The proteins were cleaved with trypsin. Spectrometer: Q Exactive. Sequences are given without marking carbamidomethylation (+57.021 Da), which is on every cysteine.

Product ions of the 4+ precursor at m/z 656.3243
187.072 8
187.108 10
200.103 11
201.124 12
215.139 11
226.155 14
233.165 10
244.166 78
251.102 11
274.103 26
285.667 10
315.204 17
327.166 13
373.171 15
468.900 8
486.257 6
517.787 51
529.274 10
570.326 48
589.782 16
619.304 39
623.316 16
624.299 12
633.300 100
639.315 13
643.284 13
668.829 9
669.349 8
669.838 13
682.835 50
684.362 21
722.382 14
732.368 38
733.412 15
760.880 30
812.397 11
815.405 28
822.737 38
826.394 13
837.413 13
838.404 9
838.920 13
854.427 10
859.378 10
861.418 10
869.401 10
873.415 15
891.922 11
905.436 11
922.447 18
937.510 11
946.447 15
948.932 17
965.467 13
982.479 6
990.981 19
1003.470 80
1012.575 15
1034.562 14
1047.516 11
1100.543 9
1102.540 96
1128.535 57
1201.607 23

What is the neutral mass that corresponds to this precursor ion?
First m/z − 1.00728, then × 4: 2621.268 Da.

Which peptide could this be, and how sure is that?
GVSGEVLHVDAGYHVVGMMNPSAAPK
Confidence in the match: near certain

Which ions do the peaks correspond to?
int GE at 187.072, int VS at 187.108, y2-H2O at 226.155, y2 at 244.166, int SGE at 274.103, y6(2+) at 285.667, y3 at 315.204, int PSAA at 327.166, int VSGE at 373.171, y6 at 570.326, y13(2+) at 669.838, y7 at 684.362, b15(2+) at 760.880, y8 at 815.405, y24(3+) at 822.737, b17(2+) at 838.920, y18(2+) at 922.447, y9 at 946.447, y19(2+) at 990.981, y10 at 1003.470, y20(2+) at 1047.516, y11 at 1102.540, y12 at 1201.607

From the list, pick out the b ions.
b15 and b17.